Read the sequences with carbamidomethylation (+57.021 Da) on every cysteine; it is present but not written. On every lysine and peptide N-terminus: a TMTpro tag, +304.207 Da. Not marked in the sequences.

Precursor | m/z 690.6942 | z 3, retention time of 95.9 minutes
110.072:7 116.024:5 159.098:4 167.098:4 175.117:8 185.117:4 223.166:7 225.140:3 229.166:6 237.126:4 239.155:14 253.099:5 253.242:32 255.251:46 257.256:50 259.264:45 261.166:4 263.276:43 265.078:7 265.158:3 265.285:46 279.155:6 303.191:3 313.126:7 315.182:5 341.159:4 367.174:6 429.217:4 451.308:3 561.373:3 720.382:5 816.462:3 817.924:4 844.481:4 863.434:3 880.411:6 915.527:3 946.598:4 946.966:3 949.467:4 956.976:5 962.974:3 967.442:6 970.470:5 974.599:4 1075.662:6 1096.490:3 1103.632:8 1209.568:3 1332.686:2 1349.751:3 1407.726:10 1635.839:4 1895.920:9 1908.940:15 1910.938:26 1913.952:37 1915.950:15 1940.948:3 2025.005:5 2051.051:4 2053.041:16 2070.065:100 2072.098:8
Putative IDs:
  RVETALESCGLNFNR (0.90)
Formula: C81[13C]7H145N25[15N]2O28S
Precursor mass error: -2.0 ppm
Intensity explained: 23%
Bonds covered: 8 of 14
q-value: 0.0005
Observed mass: 2069.061 Da
Marked peaks: 175.117 y1 +R; 720.382 y6; 880.411 y7 +C; 967.442 y8 +S; 1096.490 y9 +E; 1209.568 y10 +L; 974.599 b6; 1103.632 b7 +E; 1407.726 b10 +SCG; 817.924 b12++ +LN; 844.481 b5-NH3; 1332.686 b9-H2O; 946.598 a6; 2070.065 parent

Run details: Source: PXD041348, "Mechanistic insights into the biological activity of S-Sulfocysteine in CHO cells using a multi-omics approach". The sample was sourced from Cricetulus griseus. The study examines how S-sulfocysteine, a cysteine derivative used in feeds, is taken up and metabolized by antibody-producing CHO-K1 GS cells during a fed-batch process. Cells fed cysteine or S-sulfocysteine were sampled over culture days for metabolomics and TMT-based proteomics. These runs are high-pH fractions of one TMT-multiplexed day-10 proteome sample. Sample details: run type: fraction series; strain: CHO-K1 GS; material: cells; extract: tryptic peptides, high pH reversed-phase fraction; fraction: fraction 3. Protein cleavage by trypsin. Mass spectrometer: timsTOF Pro.